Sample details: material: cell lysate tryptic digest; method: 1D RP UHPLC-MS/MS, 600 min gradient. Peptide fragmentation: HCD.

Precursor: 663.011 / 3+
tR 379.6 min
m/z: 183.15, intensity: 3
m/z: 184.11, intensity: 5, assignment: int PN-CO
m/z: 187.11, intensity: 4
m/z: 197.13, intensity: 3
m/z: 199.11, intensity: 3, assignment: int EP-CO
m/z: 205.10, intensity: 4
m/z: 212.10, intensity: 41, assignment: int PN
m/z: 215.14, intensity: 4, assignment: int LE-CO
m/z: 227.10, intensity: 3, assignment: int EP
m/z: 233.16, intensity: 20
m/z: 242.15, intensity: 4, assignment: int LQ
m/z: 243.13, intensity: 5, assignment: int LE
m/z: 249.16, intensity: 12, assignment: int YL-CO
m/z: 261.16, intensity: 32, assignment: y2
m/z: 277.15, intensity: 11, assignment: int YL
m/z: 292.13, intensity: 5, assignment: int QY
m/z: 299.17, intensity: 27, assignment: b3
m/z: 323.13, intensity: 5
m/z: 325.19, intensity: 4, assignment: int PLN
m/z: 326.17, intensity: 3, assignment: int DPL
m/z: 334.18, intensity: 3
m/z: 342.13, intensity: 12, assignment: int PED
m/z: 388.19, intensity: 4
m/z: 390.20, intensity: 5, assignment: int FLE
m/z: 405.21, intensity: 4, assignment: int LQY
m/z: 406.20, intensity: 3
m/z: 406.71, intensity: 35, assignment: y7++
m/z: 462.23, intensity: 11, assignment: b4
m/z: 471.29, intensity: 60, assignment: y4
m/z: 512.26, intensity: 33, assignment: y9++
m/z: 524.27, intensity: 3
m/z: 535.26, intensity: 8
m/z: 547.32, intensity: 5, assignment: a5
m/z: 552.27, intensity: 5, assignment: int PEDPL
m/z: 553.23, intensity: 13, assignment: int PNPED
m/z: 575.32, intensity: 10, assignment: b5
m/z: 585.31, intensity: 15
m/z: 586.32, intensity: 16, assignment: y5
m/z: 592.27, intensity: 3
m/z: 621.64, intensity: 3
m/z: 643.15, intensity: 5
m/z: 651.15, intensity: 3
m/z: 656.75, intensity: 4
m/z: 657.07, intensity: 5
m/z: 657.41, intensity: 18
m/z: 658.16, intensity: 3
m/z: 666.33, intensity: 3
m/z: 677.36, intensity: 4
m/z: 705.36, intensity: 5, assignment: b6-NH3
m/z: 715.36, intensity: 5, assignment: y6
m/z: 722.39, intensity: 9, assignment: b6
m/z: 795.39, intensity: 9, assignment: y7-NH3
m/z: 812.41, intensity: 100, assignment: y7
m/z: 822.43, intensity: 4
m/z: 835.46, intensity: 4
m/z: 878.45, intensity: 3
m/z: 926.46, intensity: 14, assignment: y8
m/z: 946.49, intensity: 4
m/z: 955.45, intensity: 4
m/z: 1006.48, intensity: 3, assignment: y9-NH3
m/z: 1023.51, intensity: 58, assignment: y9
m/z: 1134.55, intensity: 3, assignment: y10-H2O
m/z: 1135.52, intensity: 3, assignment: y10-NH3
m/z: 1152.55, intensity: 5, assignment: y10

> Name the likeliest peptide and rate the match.
GLQYLFLEPNPEDPLNK
Match confidence: 99%

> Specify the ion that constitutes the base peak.
The peak at m/z 812.41 is assigned to y7, which represents the last 7 residues (PEDPLNK), charge 1+.

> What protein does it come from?
NEDD8-conjugating enzyme Ubc12 (UBE2M, P61081), residues 131 to 147.

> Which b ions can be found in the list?
b3, b4, b5 and b6.